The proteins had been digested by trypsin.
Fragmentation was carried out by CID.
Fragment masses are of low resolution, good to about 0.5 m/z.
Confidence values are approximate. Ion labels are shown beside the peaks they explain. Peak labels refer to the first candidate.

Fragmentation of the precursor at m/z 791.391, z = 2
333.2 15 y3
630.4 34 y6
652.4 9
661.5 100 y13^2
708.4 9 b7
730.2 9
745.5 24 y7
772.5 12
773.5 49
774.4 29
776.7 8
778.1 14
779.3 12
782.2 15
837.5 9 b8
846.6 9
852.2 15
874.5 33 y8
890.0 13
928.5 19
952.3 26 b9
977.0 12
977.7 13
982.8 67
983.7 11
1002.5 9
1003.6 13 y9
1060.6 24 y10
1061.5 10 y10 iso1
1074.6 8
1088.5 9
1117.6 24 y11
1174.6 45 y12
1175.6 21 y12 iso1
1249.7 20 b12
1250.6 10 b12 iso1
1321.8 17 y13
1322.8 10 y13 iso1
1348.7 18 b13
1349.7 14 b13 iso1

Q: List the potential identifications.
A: FLFGGGEEDPTVVSK
Certainty: 0.99
Alternative assignments: nothing close

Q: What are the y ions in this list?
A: y3, y6, y7, y8, y9, y10, y11, y12 and y13.

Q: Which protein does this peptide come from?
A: Uncharacterized protein (SAMN02745229_03621, A0A1M6DYQ3, Butyrivibrio fibrisolvens), residues 221 to 235.